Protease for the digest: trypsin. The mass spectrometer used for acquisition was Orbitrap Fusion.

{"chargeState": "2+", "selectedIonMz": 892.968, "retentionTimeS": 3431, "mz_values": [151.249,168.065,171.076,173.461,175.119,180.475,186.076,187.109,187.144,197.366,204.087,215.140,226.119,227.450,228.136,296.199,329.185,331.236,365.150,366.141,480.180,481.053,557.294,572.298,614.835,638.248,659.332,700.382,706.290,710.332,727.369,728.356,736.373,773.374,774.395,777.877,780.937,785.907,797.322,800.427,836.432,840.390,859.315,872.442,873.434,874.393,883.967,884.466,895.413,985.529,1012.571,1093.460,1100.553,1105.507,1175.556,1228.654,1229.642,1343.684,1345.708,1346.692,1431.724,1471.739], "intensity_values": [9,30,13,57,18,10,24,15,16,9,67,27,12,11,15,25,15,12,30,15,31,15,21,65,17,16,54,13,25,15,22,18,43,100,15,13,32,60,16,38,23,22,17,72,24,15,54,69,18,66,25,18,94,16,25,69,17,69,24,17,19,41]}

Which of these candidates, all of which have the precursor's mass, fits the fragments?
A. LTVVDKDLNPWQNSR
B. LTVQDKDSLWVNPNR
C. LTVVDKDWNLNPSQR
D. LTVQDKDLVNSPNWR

Answer: D

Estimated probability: 0.99
Interpreted peaks: [(773.374, "y6"), (1100.553, "y9"), (872.442, "y7"), (884.466, "p-NH3^2+"), (1343.684, "y11"), (1228.654, "y10"), (985.529, "y8"), (572.298, "y4"), (785.907, "y13^2+"), (659.332, "y5"), (883.967, "p-H2O^2+"), (736.373, "y12^2+"), (1471.739, "y12"), (800.427, "b7"), (215.140, "b2"), (1012.571, "b9"), (296.199, "b3-H2O"), (873.434, "y7 isotope"), (836.432, "y14^2+"), (727.369, "y12-H2O^2+"), (557.294, "b5"), (175.119, "y1"), (614.835, "y10^2+"), (1229.642, "y10 isotope"), (187.144, "a2"), (228.136, "int VQ"), (329.185, "int TVQ")]